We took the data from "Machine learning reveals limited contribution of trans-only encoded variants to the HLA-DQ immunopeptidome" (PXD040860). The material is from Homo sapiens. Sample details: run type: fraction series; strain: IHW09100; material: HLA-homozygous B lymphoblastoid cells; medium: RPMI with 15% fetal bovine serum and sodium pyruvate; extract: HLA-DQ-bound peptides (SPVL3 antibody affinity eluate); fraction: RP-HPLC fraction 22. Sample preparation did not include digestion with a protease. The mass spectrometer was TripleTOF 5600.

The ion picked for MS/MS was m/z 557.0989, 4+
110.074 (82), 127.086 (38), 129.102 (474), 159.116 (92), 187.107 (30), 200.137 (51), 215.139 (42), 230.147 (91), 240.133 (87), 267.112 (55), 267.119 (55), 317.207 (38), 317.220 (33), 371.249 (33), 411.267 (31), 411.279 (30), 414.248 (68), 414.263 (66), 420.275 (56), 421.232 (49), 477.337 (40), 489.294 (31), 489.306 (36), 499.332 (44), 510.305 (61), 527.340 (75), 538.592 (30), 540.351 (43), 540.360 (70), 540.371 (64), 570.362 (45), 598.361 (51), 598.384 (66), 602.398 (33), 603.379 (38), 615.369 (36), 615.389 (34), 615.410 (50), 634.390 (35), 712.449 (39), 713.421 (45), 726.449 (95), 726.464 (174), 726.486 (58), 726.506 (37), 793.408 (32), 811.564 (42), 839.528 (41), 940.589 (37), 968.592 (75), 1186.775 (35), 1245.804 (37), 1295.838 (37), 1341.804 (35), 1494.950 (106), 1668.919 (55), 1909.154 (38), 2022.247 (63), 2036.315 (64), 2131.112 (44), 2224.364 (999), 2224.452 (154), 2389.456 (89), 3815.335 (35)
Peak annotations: 317.220 y3 | 159.116 y3++ | 489.306 y5 | 602.398 y6 | 187.107 b2 | 414.248 b4 | 527.340 b5 | 598.361 b6 | 726.464 b7 | 839.528 b8 | 420.275 b8++ | 968.592 b9 | 1295.838 b12 | 1494.950 b14 | 603.379 b17+++ | 1909.154 b18 | 713.421 y7-H2O | 2022.247 y19-NH3 | 240.133 b3-H2O | 510.305 b5-NH3 | 411.267 b8-H2O++ | 540.351 b10-NH3++ | 230.147 a3 | 499.332 a5 | 811.564 a8 | 940.589 a9
Putative IDs: {"SVARIAKLEKAKAKELATKLG": "near certain, 99%"}
Elemental formula: C99H181N29O28
Calculated monoisotopic mass: 2224.3631 Da
Explained intensity: 32%
Backbone bonds with an ion: 13 of 20
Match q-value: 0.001
Measured neutral mass: 2224.366 Da
Order taken from the database: S1-V2, A3-R4, K10-K12, A13-K14, K19-G21